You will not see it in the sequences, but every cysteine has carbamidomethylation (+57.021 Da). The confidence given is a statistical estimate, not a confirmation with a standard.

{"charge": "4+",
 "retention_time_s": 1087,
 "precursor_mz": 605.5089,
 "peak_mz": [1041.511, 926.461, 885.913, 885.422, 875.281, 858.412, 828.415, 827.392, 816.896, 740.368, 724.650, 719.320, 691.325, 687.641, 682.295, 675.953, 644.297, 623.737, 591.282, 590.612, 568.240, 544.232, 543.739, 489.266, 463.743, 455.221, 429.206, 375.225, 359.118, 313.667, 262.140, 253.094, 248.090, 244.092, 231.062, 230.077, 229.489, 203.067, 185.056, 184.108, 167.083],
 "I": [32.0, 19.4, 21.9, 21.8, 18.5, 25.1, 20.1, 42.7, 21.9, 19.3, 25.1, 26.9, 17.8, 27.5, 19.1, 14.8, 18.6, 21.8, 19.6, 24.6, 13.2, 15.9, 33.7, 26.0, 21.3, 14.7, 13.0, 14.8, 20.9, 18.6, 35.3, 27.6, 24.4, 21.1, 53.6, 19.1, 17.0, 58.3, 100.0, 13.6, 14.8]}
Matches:
- DDQMCHSFNDKDVSNHNLDK, probability 99%
PTMs: only the fixed ones
Chemical formula: C97H147N31O38S2
Calculated monoisotopic mass: 2417.9965 Da
Precursor mass error: +4.1 ppm
Explained intensity: 51%
Observed mass: 2418.006 Da
Annotation:
262.140 y2
375.225 y3
489.266 y4
313.667 y5(2+)
740.368 y6
827.392 y7
926.461 y8
463.743 y8(2+)
1041.511 y9
816.896 y14(2+)
885.422 y15(2+)
590.612 y15(3+)
687.641 y17(3+)
231.062 b2
359.118 b3
455.221 y8-NH3(2+)
691.325 y12-NH3(2+)
203.067 a2
230.077 int(ND)
244.092 int(DQ)

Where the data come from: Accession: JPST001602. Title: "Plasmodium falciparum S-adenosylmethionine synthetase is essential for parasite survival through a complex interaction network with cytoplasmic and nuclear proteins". Sample conditions: organism: Plasmodium falciparum; strain: NF54; extract: streptavidin pull-down of biotinylated proteins; method: nanoLC-MS/MS Orbitrap Exploris 480 DDA positive mode. Protein cleavage by trypsin. Ions fragmented via HCD.